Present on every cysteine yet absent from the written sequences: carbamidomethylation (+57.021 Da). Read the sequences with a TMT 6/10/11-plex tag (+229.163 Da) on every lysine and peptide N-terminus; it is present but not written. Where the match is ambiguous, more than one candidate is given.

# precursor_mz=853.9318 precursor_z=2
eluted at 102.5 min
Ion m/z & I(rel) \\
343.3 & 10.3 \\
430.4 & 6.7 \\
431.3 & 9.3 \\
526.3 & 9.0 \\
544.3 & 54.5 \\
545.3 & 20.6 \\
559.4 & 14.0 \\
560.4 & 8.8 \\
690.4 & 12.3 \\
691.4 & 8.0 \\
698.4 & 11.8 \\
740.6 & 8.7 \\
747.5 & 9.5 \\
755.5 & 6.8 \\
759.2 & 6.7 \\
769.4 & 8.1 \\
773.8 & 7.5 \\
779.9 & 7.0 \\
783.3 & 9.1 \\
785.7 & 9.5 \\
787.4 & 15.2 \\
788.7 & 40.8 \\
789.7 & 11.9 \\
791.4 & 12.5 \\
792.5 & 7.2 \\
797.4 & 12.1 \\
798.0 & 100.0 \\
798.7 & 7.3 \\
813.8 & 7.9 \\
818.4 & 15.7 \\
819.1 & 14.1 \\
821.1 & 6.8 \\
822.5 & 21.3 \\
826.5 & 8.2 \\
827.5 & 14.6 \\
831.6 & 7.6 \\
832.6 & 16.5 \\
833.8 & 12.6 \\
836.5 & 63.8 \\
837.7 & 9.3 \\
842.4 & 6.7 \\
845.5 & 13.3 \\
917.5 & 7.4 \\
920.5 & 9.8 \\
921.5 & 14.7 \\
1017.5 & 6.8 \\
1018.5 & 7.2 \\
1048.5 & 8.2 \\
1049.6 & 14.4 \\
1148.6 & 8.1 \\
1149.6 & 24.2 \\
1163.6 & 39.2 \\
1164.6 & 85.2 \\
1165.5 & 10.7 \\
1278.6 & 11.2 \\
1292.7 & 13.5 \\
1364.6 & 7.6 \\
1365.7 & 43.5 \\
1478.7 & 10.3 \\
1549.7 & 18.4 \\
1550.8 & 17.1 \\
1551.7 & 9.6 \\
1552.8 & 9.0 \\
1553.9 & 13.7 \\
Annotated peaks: [(343.3, "b1"), (430.4, "b2"), (526.3, "y4-H2O"), (544.3, "y4"), (545.3, "y4 M+1"), (559.4, "b3"), (690.4, "b4"), (769.4, "y6-H2O"), (787.4, "y6"), (788.7, "b11++"), (791.4, "b5"), (792.5, "b5 M+1"), (920.5, "b6"), (1017.5, "y8"), (1048.5, "b7"), (1148.6, "y9"), (1163.6, "b8"), (1364.6, "y11")]
What it could be: {"LSEMTEQDQQRL": 0.99}
Elemental formula: C67[13C]4H120N19[15N]O26S; Calculated mass: 1705.8508 Da; Bonds covered: 9 of 11; Protein's organism: Mus musculus; Order not shown by the fragments: Q9-R11

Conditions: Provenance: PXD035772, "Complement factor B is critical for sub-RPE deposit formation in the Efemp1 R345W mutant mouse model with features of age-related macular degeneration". Source species: Mus musculus. For digestion, trypsin was used. Acquired on Orbitrap Fusion Lumos with CID. MS2 resolution: low (0.5 m/z tolerance).